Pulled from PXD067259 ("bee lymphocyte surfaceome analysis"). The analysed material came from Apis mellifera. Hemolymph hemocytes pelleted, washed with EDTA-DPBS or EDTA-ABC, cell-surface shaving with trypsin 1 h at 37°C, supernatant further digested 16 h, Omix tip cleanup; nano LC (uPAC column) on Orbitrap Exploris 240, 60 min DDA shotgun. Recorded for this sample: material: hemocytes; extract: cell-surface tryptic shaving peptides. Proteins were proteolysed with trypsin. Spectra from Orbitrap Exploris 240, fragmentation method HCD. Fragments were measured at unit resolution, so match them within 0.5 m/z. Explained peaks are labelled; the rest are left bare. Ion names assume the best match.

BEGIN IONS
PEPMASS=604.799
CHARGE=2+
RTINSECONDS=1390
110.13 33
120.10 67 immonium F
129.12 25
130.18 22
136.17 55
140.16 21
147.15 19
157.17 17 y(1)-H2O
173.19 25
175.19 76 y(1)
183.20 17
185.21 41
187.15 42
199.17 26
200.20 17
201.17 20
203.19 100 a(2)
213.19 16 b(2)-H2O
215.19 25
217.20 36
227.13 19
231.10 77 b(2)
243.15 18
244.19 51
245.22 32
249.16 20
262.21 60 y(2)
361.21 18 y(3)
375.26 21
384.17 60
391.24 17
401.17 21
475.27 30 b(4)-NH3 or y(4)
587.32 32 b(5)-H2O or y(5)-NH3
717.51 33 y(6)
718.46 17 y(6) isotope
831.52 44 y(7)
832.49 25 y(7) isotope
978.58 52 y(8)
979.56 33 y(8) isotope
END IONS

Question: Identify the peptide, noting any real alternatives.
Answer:
#1 TEFNLENVSR [0.99]

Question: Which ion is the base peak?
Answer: Peak at m/z 203.19, assigned a(2): the first 2 residues (TE), charge 1+, minus CO.

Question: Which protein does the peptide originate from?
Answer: Probable malonyl-CoA-acyl carrier protein transacylase, mitochondrial (412286, A0A7M7LP62), residues 295 to 304.